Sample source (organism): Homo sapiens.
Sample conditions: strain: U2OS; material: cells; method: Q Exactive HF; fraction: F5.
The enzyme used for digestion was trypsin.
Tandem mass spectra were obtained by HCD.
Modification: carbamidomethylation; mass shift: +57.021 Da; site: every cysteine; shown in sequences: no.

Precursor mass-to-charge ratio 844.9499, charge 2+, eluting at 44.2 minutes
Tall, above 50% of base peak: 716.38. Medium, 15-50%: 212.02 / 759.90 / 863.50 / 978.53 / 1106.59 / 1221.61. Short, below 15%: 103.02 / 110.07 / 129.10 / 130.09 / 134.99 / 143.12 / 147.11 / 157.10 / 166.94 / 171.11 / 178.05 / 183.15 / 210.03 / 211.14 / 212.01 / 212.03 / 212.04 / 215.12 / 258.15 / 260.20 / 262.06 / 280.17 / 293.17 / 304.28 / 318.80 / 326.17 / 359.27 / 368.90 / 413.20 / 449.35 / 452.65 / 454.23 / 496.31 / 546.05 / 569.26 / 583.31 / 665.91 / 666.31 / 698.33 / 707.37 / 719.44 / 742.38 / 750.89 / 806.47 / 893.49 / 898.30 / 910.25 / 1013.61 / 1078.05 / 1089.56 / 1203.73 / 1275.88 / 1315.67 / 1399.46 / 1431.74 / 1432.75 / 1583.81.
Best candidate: VASPLDQN[Deamidated]GSFNVVIK, near certain, 99%
Mods: deamidation on N8 | Molecular formula: C75H121N19O25 | Calculated mass: 1687.8781 Da | Precursor error: +4.2 ppm | Explained intensity: 70% | Cleavages seen: 11 of 15 | From protein: MAX gene-associated protein (MGA, Q8IWI9) | Residues: 367-382 | Taxon: Homo sapiens | Precursor neutral mass: 1687.885 Da | Residues the ladder does not order: V1-A2, P4-L5, F11-V13
Peak labels: y1-H2O (129.10) | y1-NH3 (130.09) | a2 (143.12) | y1 (147.11) | b2 (171.11) | internal PL-CO (183.15) | internal PL (211.14) | b3 (258.15) | y2 (260.20) | internal PLD (326.17) | y3 (359.27) | internal SPLD (413.20) | internal PLDQ (454.23) | internal PLDQN[Deamidated] (569.26) | b6 (583.31) | y13-H2O^2+ (707.37) | y13^2+ (716.38) | y6 (719.44) | y14-H2O^2+ (750.89) | y14^2+ (759.90) | y7 (806.47) | y8 (863.50) | y9 (978.53) | y10-NH3 (1089.56) | y10 (1106.59) | y11 (1221.61) | y13 (1431.74) | y13 iso1 (1432.75)